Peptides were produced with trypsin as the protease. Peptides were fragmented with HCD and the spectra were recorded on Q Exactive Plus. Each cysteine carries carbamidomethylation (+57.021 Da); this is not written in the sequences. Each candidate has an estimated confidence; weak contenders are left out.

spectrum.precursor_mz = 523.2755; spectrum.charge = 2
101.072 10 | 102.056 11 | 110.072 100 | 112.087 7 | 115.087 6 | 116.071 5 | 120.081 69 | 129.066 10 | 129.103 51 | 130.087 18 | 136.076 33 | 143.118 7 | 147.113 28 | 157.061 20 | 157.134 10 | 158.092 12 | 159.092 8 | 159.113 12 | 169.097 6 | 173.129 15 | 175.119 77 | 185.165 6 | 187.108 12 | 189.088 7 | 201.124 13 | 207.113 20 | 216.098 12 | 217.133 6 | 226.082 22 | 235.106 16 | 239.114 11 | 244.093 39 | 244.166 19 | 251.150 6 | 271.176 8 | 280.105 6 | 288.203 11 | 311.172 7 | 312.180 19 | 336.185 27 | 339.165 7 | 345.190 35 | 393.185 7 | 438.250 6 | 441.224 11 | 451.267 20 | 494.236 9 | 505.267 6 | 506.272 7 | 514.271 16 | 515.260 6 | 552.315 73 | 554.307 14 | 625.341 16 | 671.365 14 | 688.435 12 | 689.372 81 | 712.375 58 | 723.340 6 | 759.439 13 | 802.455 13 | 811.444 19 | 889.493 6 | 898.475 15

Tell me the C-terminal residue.
Arginine [R].

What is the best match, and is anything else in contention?
FSVSALEHR (very high, 99%)

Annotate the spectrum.
110.072: imm. H
175.119: y1
120.081: imm. F
712.375: y6
207.113: a2
312.180: y2
811.444: y7
235.106: b2
625.341: y5
514.271: parent-H2O²⁺
898.475: y8
554.307: y4
158.092: y1-NH3
102.056: imm. E
441.224: y3
112.087: imm. R-NH3